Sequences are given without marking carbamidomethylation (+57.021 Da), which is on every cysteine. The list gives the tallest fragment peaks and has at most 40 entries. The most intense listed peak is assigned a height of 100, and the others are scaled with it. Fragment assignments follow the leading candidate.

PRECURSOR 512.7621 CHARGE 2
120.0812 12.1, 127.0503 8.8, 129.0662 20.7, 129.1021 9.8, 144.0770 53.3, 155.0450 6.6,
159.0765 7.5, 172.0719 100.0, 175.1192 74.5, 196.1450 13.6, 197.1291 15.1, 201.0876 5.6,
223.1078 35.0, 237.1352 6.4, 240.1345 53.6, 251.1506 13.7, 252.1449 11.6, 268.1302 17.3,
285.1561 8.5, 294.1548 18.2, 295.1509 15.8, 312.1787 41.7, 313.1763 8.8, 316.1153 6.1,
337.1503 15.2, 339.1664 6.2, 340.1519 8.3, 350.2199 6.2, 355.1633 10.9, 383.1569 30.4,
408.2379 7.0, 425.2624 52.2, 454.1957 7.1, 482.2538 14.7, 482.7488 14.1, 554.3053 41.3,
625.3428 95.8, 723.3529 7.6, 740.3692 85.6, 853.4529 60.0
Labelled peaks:
m/z 175.1192: y1 +R
m/z 312.1787: y2 +H
m/z 425.2624: y3 +I
m/z 554.3053: y4 +E
m/z 625.3428: y5 +A
m/z 313.1763: y5(2+)
m/z 740.3692: y6 +D
m/z 853.4529: y7 +L
m/z 172.0719: b1 +[Carbamyl]-Q
m/z 285.1561: b2 +L
m/z 295.1509: y2-17
m/z 408.2379: y3-17
m/z 268.1302: b2-17
m/z 383.1569: b3-17
m/z 454.1957: b4-17
m/z 144.0770: a1
m/z 201.0876: int AE
m/z 251.1506: int IH
m/z 316.1153: int DAE
Peptide: [Carbamyl]-QLDAEIHR
Confidence: 80%
Observed mass: 1023.510 Da

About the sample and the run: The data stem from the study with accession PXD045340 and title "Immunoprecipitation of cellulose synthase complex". The analysed material came from Arabidopsis thaliana. The sample: material: seedlings; genotype: expressing LTi6b-GFP; treatment: control bait LTi6b-GFP; time: 10 days old; extract: GFP-Trap immunoprecipitation, on-bead trypsin digest. Digestion enzyme: trypsin. The measurements used Q Exactive as the mass spectrometer and HCD for fragmentation.